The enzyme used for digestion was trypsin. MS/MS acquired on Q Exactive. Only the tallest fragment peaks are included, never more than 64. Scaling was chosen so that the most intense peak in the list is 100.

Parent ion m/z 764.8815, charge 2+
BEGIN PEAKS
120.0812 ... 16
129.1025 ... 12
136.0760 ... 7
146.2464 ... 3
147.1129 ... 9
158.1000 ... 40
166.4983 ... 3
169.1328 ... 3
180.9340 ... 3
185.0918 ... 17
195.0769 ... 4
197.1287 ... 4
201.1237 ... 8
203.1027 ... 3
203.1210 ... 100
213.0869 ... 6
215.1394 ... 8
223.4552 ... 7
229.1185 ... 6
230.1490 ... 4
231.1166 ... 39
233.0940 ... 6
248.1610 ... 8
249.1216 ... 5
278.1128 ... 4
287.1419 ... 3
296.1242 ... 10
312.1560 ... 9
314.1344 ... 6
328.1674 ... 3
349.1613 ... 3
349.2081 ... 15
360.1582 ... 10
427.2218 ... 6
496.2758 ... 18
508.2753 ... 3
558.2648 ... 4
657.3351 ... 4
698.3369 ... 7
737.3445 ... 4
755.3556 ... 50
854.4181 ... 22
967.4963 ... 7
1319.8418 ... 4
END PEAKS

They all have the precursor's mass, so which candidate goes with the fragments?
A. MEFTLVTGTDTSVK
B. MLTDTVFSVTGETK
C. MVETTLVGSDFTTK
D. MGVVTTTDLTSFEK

Which one? C, MVETTLVGSDFTTK. b and y ions matched: 1 for A, 3 for B, 10 for C and 1 for D.

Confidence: very strong
Fragment ions: [(147.1129, "y1"), (248.1610, "y2"), (349.2081, "y3"), (496.2758, "y4"), (698.3369, "y6"), (755.3556, "y7"), (854.4181, "y8"), (967.4963, "y9"), (231.1166, "b2"), (360.1582, "b3"), (129.1025, "y1-H2O"), (230.1490, "y2-H2O"), (737.3445, "y7-H2O"), (657.3351, "b6-H2O"), (203.1210, "a2"), (185.0918, "internal-TT-H2O"), (197.1287, "internal-TL-H2O"), (201.1237, "internal-VE-CO"), (203.1027, "internal-TT"), (215.1394, "internal-TL"), (229.1185, "internal-VE"), (249.1216, "internal-FT"), (120.0812, "imm F")]